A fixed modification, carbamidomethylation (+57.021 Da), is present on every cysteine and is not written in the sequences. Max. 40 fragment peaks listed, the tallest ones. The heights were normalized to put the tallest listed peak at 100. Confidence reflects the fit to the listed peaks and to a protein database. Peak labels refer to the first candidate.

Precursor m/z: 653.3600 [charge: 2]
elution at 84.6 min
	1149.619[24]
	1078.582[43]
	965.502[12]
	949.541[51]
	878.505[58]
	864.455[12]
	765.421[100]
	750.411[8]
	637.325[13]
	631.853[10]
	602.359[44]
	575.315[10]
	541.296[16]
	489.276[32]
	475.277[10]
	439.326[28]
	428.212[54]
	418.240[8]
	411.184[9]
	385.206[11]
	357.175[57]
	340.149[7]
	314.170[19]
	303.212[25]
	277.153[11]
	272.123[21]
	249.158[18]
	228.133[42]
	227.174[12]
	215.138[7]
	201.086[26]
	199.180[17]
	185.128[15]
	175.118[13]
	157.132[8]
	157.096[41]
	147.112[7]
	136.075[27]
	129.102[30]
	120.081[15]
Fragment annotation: 147.11 is y1, 303.21 is y2, 418.24 is y3, 489.28 is y4, 602.36 is y5, 765.42 is y6, 878.51 is y7, 949.54 is y8, 475.28 is y8^2, 1078.58 is y9, 1149.62 is y10, 575.32 is y10^2, 157.10 is b1, 228.13 is b2, 357.18 is b3, 428.21 is b4, 541.30 is b5, 129.10 is a1, 157.13 is internal AL-CO, 185.13 is internal AL, 201.09 is internal AE, 249.16 is internal LY-CO, 272.12 is internal AEA, 277.15 is internal LY, 314.17 is internal EAL, 385.21 is internal AEAL, 136.08 is immonium Y
Rank 1: [Carbamyl]-LAEALYIADRK, 99%
Chemical formula: C58H96N16O18 | Theoretical neutral mass: 1304.7089 Da | Mass error: -2.6 ppm | Explained intensity: 83% | Protein's organism: Homo sapiens | Measured neutral mass: 1304.705 Da | Order not shown by the fragments: none

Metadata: The origin of the sample is Homo sapiens. Sample conditions: run type: fraction series; strain: HEK293; material: cells; dose: 1 mg peptide; fraction: 02. Proteins were subjected to digestion with trypsin. Peptides were fragmented with HCD.